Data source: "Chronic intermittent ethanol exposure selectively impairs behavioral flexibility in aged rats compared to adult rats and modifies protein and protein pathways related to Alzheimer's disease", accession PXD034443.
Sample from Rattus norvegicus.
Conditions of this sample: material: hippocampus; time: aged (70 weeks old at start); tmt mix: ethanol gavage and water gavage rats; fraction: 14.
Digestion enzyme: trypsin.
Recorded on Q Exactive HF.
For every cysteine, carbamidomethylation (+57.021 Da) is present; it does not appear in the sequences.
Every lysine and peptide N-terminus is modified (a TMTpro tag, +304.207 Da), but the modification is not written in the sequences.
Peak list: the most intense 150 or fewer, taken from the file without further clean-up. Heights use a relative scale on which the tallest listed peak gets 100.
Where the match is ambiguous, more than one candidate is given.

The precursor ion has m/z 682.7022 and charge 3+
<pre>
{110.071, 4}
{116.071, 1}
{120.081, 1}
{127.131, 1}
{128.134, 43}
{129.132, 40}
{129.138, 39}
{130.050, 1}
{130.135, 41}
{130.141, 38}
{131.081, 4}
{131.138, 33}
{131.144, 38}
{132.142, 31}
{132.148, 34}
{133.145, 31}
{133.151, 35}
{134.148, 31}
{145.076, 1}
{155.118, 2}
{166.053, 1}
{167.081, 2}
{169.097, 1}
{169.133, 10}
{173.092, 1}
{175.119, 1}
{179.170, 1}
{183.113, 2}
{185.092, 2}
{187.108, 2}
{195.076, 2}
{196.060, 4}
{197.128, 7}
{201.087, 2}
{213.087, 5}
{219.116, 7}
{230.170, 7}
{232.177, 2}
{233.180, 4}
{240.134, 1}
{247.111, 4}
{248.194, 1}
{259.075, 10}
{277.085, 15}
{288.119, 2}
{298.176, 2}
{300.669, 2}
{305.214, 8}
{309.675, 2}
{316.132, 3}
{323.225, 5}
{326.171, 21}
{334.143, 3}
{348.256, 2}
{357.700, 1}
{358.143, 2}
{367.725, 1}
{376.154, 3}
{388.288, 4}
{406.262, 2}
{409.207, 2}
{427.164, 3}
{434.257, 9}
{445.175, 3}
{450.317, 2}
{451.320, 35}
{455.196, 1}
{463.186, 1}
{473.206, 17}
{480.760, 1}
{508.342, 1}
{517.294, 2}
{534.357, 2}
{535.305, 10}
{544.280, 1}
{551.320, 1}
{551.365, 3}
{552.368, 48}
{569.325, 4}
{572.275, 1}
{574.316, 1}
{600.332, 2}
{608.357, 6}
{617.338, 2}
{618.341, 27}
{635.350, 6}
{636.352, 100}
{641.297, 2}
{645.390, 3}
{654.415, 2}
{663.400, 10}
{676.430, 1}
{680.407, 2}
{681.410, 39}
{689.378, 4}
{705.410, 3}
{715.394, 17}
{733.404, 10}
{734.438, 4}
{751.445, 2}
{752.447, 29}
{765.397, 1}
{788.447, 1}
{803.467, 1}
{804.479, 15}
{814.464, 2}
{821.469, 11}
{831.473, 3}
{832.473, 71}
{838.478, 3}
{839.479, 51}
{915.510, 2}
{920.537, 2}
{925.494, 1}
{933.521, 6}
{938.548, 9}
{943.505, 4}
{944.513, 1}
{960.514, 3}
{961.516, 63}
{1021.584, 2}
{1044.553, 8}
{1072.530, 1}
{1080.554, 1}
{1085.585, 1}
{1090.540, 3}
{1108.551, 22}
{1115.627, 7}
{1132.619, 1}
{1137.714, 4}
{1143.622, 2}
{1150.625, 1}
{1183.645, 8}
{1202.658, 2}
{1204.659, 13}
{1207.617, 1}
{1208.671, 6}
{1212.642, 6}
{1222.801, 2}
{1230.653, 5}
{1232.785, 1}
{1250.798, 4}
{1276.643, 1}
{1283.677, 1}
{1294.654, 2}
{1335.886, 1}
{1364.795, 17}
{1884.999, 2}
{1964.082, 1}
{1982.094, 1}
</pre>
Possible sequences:
  ETTPVEM(ox)VSAETK, almost certain
PTMs: oxidation on M7 | Chemical formula: C75[13C]14H150N16[15N]4O31S | Calculated monoisotopic mass: 2045.0848 Da | Precursor error: +0.0 ppm | Bond coverage: 11 of 12 | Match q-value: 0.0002 | Source protein: Centrosomal protein 170B (Cep170b, D4A1G8) | Location: 301-313 | Residues the ladder does not order: A10-E11
Ion assignments:
* 636.352 = b_3
* 832.473 = b_5
* 961.516 = b_6
* 839.479 = y_5
* 552.368 = y_2
* 128.134 = tag reporter
* 130.135 = tag reporter
* 129.132 = tag reporter
* 129.138 = tag reporter
* 131.144 = tag reporter
* 130.141 = tag reporter
* 133.151 = tag reporter
* 451.320 = y_1
* 132.148 = tag reporter
* 131.138 = tag reporter
* 132.142 = tag reporter
* 133.145 = tag reporter
* 134.148 = tag reporter
* 752.447 = y_4
* 618.341 = b_3-H2O
* 1108.551 = b_7
* 326.171 = int PVE
* 473.206 = int PVEM(ox)
* 715.394 = b_4-H2O
* 804.479 = a_5
* 277.085 = int EM(ox)
* 821.469 = y_5-H2O
* 259.075 = int EM(ox)-H2O
* 535.305 = b_2
* 733.404 = b_4
* 169.133 = int PV-CO
* 663.400 = y_3-H2O
* 938.548 = y_6
* 434.257 = b_1
* 305.214 = tag ion
* 1044.553 = b_7-CH4SO
* 197.128 = int PV
* 219.116 = int M(ox)V-CO
* 933.521 = a_6
* 608.357 = a_3
* 1230.653 = b_9-CH4SO
* 734.438 = y_4-H2O
* 247.111 = int M(ox)V
* 943.505 = b_6-H2O
* 1090.540 = b_7-H2O
* 705.410 = a_4
* 316.132 = int M(ox)VS-H2O
* 376.154 = int VEM(ox)
* 334.143 = int M(ox)VS
* 406.262 = a_1
* 1143.622 = b_8-CH4SO
* 920.537 = y_6-H2O
* 814.464 = b_5-H2O
* 534.357 = y_2-H2O
* 187.108 = int VS
* 1294.654 = b_9
* 358.143 = int VEM(ox)-H2O
* 288.119 = int SAE
* 517.294 = b_2-H2O
* 201.087 = int AE
* 1021.584 = y_7-CH4SO
* 298.176 = int TPV
* 169.097 = int VS-H2O
* 572.275 = int PVEM(ox)V
* 1080.554 = a_7
* 1085.585 = y_7
* 1150.625 = y_8-CH4SO
* 1276.643 = b_9-H2O
* 367.725 = y_4-H2O^2
* 173.092 = int AE-CO
* 127.131 = tag reporter
* 944.513 = b_6-H2O+i
* 463.186 = int EM(ox)VS
* 1207.617 = b_8